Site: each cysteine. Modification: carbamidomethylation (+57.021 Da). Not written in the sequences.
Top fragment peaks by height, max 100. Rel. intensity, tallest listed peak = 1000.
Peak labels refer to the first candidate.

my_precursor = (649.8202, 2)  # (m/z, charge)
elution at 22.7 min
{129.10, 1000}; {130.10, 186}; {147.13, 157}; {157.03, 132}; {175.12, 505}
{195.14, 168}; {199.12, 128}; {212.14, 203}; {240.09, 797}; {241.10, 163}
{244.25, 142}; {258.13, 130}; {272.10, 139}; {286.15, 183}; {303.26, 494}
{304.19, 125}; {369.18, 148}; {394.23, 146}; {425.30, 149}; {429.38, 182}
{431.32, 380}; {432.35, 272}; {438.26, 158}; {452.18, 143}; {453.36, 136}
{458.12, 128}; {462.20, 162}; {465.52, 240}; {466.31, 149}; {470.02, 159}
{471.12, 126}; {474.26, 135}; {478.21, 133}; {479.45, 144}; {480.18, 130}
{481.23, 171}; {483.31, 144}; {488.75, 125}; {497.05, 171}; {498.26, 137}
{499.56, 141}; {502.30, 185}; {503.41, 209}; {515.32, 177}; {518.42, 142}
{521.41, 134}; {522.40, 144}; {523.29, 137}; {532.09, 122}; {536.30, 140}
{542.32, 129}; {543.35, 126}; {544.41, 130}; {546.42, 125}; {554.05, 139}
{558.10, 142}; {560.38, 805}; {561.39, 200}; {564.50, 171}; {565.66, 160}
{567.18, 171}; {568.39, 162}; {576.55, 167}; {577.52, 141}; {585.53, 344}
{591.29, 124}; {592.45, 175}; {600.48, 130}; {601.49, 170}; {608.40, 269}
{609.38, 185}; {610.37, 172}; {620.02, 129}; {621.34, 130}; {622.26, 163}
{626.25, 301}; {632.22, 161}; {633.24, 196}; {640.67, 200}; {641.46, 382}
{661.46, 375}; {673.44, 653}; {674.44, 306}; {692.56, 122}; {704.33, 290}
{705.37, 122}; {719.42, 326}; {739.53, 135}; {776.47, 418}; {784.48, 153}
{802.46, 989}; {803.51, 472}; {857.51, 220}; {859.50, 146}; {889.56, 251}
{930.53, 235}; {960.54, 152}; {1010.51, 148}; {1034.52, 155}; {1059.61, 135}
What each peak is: 175.12 (y1), 303.26 (y2), 431.32 (y3), 560.38 (y4), 673.44 (y5), 802.46 (y6), 930.53 (y7), 1059.61 (y8), 240.09 (b2), 369.18 (b3), 626.25 (b5), 542.32 (y4-H2O), 784.48 (y6-H2O), 480.18 (b4-NH3), 212.14 (a2), 561.39 (y4 13C), 674.44 (y5 13C), 803.51 (y6 13C)
Call: [-17.0265]-QQEKELEQQR
Estimated confidence: secure
Next best: none
Modified residues: cyclisation to pyroglutamate on the N-terminus; Calculated monoisotopic mass: 1297.6262 Da; Precursor mass error: -0.3 ppm; Matched intensity: 32%; Bonds covered: 8 of 9; Protein match: Protein PRRC2C (Prrc2c, Q3TLH4); Protein's organism: Mus musculus

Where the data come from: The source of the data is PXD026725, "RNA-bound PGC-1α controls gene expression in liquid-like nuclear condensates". Organism of origin: Mus musculus. Enzyme used for proteolysis: trypsin. Fragment m/z values are accurate only to about 0.5.